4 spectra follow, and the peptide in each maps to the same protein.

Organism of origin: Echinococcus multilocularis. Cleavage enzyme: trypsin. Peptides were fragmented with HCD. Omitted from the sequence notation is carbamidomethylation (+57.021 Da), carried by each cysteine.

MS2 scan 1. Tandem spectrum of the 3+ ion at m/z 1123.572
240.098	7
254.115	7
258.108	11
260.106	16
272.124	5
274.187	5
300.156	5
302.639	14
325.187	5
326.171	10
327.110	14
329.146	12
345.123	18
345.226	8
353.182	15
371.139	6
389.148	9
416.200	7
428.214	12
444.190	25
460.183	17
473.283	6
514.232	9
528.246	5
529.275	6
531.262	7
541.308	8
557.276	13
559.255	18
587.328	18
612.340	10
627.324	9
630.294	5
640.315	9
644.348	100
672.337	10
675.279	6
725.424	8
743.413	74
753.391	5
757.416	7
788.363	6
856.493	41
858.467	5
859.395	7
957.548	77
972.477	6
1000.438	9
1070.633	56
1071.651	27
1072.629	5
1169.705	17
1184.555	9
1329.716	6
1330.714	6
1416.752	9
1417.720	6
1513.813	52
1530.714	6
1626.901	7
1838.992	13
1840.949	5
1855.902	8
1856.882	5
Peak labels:
* 274.19 = y2
* 345.23 = y3
* 473.28 = y4
* 587.33 = y5
* 644.35 = y6
* 743.41 = y7
* 856.49 = y8
* 957.55 = y9
* 1070.63 = y10
* 1169.71 = y11
* 1329.72 = y12
* 1416.75 = y13
* 1513.81 = y14
* 757.42 = y14++
* 1626.90 = y15
* 1838.99 = y17
* 260.11 = b3
* 389.15 = b4
* 460.18 = b5
* 559.26 = b6
* 672.34 = b7
* 1530.71 = b15
* 1855.90 = b18
* 627.32 = y6-NH3
* 371.14 = b4-H2O
* 531.26 = a6
* 240.10 = internal GAE-H2O
* 254.12 = internal AEA-H2O
* 258.11 = internal GAE
* 272.12 = internal AEA
* 300.16 = internal EAV
* 326.17 = internal PDL
* 327.11 = internal PSC-H2O
* 329.15 = internal GAEA
* 345.12 = internal PSC
* 444.19 = internal PSCV
* 557.28 = internal PSCVI
* 1330.71 = y12 isotope
Likeliest peptide: MGAEAVLALMDADKNPDLPSCVITLVGNQAVR, 99%

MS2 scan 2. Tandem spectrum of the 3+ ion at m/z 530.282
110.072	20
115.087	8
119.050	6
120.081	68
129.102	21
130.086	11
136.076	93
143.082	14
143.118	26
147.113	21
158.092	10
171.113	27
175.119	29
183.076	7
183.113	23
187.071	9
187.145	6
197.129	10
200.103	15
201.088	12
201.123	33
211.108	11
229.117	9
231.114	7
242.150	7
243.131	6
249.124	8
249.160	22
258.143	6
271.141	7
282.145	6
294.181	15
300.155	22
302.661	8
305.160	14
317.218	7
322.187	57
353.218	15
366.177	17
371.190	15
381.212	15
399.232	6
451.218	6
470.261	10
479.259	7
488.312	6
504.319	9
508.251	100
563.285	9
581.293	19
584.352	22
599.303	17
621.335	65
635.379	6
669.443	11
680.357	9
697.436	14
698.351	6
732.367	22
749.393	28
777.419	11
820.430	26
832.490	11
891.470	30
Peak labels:
* 175.12 = y1
* 322.19 = y2
* 508.25 = y4
* 621.34 = y5
* 749.39 = y6
* 820.43 = y7
* 891.47 = y8
* 229.12 = b2
* 599.30 = b6
* 158.09 = y1-NH3
* 305.16 = y2-NH3
* 302.66 = y5-NH3++
* 732.37 = y6-NH3
* 211.11 = b2-H2O
* 381.21 = b4-H2O
* 581.29 = b6-H2O
* 680.36 = b7-H2O
* 201.12 = a2
* 258.14 = a3
* 115.09 = internal AA-CO
* 143.08 = internal AA
* 143.12 = internal GL-CO
* 171.11 = internal GL
* 183.08 = internal EA-H2O
* 187.07 = internal GE
* 200.10 = internal AQ
* 201.09 = internal EA
* 242.15 = internal QL
* 243.13 = internal LE
* 271.14 = internal AAQ
* 282.15 = internal GLE-H2O
* 300.16 = internal GLE
* 371.19 = internal GLEA
* 120.08 = immonium F
Likeliest peptide: EVGLEAVAAQLGEFR, 99%
Further peaks fit a co-eluting peptide: RIVSQLLTLMDGLK, charge 3, m/z 529.65; its peaks: y1 147.11, y3 317.22, y5 563.29, b5 584.35, b6 697.44, y7 777.42

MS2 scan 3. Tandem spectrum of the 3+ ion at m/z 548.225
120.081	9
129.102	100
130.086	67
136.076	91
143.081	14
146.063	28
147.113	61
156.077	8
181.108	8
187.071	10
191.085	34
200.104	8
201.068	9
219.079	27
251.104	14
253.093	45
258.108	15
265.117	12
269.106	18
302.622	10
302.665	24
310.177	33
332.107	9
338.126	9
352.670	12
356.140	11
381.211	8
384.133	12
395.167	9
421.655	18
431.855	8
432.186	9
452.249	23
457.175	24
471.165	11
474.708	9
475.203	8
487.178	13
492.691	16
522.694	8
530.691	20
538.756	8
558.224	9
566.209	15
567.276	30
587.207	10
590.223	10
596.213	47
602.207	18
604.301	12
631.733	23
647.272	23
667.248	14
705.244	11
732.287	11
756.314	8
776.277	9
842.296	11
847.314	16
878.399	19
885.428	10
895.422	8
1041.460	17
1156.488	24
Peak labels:
* 147.11 = y1
* 310.18 = y2
* 381.21 = y3
* 452.25 = y4
* 567.28 = y5
* 352.67 = y6++
* 878.40 = y8
* 1041.46 = y9
* 1156.49 = y10
* 647.27 = y11++
* 431.86 = y11+++
* 756.31 = y13++
* 219.08 = b2
* 487.18 = b4
* 602.21 = b5
* 596.21 = b10++
* 631.73 = b11++
* 667.25 = b12++
* 129.10 = y1-H2O
* 130.09 = y1-NH3
* 201.07 = b2-H2O
* 332.11 = b3-H2O
* 587.21 = b10-H2O++
* 191.09 = a2
* 143.08 = internal AA
* 187.07 = internal DA
* 251.10 = internal YS
* 253.09 = internal HD
* 258.11 = internal DAA
* 269.11 = internal MH
* 338.13 = internal SMH-H2O
* 356.14 = internal SMH
* 384.13 = internal MHD
* 395.17 = internal HDAA
* 471.17 = internal SMHD
* 136.08 = immonium Y
* 432.19 = y11+++ isotope
Likeliest peptide: MSMHDYSSHDAAYK, 99%

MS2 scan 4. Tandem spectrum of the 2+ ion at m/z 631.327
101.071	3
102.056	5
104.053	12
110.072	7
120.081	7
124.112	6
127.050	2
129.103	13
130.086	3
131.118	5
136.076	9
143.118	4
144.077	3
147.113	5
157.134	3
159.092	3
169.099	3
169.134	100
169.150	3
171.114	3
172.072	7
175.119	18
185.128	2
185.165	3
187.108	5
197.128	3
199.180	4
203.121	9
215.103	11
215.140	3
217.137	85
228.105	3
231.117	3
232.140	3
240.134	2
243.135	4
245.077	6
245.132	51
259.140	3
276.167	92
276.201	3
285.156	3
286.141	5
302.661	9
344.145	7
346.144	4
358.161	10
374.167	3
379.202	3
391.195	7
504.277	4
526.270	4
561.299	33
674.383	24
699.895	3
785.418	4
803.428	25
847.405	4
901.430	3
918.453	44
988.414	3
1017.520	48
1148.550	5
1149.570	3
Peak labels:
* 175.12 = y1
* 276.17 = y2
* 391.20 = y3
* 504.28 = y4
* 561.30 = y5
* 674.38 = y6
* 803.43 = y7
* 918.45 = y8
* 1017.52 = y9
* 245.13 = b2
* 259.14 = y2-NH3
* 374.17 = y3-NH3
* 785.42 = y7-H2O
* 901.43 = y8-NH3
* 217.14 = a2
* 143.12 = internal LG-CO
* 171.11 = internal LG
* 187.11 = internal VD-CO
* 203.12 = internal MV-CO
* 215.10 = internal VD
* 215.14 = internal EL-CO
* 231.12 = internal MV
* 243.14 = internal EL
* 245.08 = internal DE
* 286.14 = internal GLD
* 344.15 = internal VDE
* 346.14 = internal MVD
* 358.16 = internal DEL
* 102.06 = immonium E
* 104.05 = immonium M
Likeliest peptide: LMVDELGLDTR, 99%

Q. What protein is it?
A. ATP-dependent 6-phosphofructokinase (EmuJ_001128600, A0A068YG69).

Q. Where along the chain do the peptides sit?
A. MSMHDYSSHDAAYK (5-18), LMVDELGLDTR (320-330), MGAEAVLALMDADKNPDLPSCVITLVGNQAVR (354-385), EVGLEAVAAQLGEFR (517-531).

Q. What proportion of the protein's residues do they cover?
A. 9% of the protein: 72 of 814 residues.